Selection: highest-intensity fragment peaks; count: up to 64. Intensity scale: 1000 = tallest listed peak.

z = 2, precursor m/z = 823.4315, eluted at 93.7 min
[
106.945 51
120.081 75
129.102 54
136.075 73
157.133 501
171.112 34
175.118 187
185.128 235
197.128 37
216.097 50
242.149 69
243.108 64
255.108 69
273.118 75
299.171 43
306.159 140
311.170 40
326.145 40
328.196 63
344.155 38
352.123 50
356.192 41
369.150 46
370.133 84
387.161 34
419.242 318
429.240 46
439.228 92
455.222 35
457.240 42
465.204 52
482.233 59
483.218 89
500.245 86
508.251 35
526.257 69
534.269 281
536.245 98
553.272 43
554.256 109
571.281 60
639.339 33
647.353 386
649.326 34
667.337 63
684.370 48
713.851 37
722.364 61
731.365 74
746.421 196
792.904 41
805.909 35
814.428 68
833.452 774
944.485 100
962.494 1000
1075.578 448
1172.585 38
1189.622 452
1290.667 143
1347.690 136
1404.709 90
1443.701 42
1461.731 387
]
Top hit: ALGGGTNLESVLDLMR (99%)
Modified residues: none; Calculated mass: 1644.8505 Da; Mass error: -1.3 ppm; Bond coverage: 14 of 15
Assignments:
* 157.133 = a2
* 171.112 = internal-LG
* 175.118 = y1
* 185.128 = b2
* 216.097 = internal-TN
* 242.149 = b3
* 255.108 = internal-GTN-H2O
* 273.118 = internal-GTN
* 299.171 = b4
* 306.159 = y2
* 328.196 = a5
* 356.192 = b5
* 419.242 = y3
* 439.228 = b6-H2O
* 457.240 = b6
* 534.269 = y4
* 553.272 = b7-H2O
* 554.256 = b7-NH3
* 571.281 = b7
* 647.353 = y5
* 667.337 = b8-NH3
* 684.370 = b8
* 722.364 = y14-H2O++
* 731.365 = y14++
* 746.421 = y6
* 814.428 = p-H2O++
* 833.452 = y7
* 944.485 = y8-H2O
* 962.494 = y8
* 1075.578 = y9
* 1172.585 = y10-NH3
* 1189.622 = y10
* 1290.667 = y11
* 1347.690 = y12
* 1404.709 = y13
* 1461.731 = y14

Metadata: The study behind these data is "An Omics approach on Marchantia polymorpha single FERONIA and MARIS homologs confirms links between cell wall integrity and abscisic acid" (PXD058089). Source organism: Marchantia polymorpha. Digestion of the proteins employed trypsin. Acquisition details: instrument Q Exactive Plus, fragmentation HCD.